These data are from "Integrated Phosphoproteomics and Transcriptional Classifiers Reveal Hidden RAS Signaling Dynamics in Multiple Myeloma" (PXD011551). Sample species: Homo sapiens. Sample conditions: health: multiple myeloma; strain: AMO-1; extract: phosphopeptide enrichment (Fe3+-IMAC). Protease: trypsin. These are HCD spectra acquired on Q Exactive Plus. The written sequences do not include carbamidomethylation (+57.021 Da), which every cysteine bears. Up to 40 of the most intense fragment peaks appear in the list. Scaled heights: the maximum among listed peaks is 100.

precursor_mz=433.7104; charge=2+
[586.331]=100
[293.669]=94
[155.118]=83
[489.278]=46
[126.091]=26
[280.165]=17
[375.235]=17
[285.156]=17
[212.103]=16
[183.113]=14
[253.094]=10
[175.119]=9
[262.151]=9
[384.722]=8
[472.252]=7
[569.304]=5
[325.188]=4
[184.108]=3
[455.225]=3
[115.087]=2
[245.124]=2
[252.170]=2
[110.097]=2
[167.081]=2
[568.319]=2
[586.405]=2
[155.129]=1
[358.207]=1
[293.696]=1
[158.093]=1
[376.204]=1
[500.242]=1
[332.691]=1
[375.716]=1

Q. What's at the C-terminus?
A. R (arginine).

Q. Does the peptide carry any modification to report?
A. Yes, it bears phosphorylation on S1.

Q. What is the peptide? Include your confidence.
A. S[Phospho]LPNLSR - firm, 99%

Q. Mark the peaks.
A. 175.12 (y1), 262.15 (y2), 375.24 (y3), 489.28 (y4), 586.33 (y5), 293.67 (y5^2), 158.09 (y1-NH3), 245.12 (y2-NH3), 358.21 (y3-NH3), 472.25 (y4-NH3), 568.32 (y5-H2O), 569.30 (y5-NH3), 285.16 (y5-NH3^2), 183.11 (b2-H3PO4), 280.17 (b3-H3PO4), 253.09 (a2), 384.72 (precursor-H3PO4^2), 184.11 (internal-PN-CO), 212.10 (internal-PN), 325.19 (internal-LPN)